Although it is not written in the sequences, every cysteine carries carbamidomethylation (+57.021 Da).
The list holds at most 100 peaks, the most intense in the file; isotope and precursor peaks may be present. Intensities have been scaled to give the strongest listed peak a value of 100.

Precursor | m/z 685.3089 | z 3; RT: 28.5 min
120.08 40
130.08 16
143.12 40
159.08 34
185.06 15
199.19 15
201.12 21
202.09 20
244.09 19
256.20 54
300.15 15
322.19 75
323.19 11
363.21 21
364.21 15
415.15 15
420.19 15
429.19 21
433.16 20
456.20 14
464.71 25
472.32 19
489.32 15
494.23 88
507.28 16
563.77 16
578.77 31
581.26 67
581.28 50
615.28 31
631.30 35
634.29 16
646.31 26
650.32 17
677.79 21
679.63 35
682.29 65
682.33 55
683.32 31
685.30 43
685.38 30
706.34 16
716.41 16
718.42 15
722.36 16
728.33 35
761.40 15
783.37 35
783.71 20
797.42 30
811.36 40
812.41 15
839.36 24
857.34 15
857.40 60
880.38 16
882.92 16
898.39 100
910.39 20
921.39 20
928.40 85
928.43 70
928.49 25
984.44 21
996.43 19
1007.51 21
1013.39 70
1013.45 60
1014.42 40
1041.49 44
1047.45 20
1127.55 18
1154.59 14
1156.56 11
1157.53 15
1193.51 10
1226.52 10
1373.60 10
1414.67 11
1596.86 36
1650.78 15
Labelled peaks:
322.19	y2 +FR
494.23	y4 +GD
581.26	y5 +S
811.36	y7 +ET
898.39	y8 +S
728.33	b7
857.40	b8 +E
429.19	b8^2
928.43	b9 +A
464.71	b9^2
1041.49	b10 +I
578.77	b11^2 +D
420.19	y3-17
880.38	y8-18
839.36	b8-18
910.39	b9-18
677.79	b13-18^2
679.63	parent-17^3
433.16	int DSET
323.19	y2 iso1
Match: TTGHSLMEAIDSETSGDFR [almost certain]
Mods: none
Formula: C84H132N24O34S
Calculated mass: 2052.9058 Da
Mass error: -0.5 ppm
Observed mass: 2052.905 Da
Residues whose order the peaks leave open: T1-M7, E13-T14, G16-D17, F18-R19

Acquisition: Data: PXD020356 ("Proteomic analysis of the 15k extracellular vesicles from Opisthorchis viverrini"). Source organism: Opisthorchis viverrini. Sample details: material: extracellular vesicles pelleting at 15,000 g (microvesicles); extract: EV cargo (luminal) proteins. Cleaved with trypsin. Recorded on TripleTOF 6600.